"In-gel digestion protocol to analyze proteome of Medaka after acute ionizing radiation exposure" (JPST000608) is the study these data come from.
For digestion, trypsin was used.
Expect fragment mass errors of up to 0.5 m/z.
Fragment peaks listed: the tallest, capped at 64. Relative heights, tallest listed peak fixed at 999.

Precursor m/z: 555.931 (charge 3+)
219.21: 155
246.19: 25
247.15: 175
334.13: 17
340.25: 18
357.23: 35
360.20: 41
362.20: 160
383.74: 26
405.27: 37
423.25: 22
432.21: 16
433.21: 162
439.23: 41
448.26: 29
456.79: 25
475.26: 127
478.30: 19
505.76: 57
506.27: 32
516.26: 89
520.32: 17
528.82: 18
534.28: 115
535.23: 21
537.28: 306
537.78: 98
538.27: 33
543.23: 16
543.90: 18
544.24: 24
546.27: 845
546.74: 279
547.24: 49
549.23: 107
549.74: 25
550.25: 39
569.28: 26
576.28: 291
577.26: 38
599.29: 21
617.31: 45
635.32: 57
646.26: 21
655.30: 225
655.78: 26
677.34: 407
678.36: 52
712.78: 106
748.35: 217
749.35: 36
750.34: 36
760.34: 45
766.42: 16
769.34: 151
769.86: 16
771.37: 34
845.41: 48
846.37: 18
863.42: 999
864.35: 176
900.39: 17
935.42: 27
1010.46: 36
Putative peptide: KLDPDSDEC[Carbamidomethyl]KTMVK
Match confidence: 99%
Formula: C68H116N18O26S2; Explained intensity: 17%; Cleavages seen: 8 of 13; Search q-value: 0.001; Observed mass: 1664.771 Da
Identified fragments: y2 (246.19), y6^2 (383.74), y7^2 (448.26), y8 (1010.46), y8^2 (505.76), y9^2 (549.23), y11^2 (655.30), y12^2 (712.78), y13^2 (769.34), b3 (357.23), b5 (569.28), b7 (771.37), b8 (900.39), y3-NH3 (360.20), y6-H2O (748.35)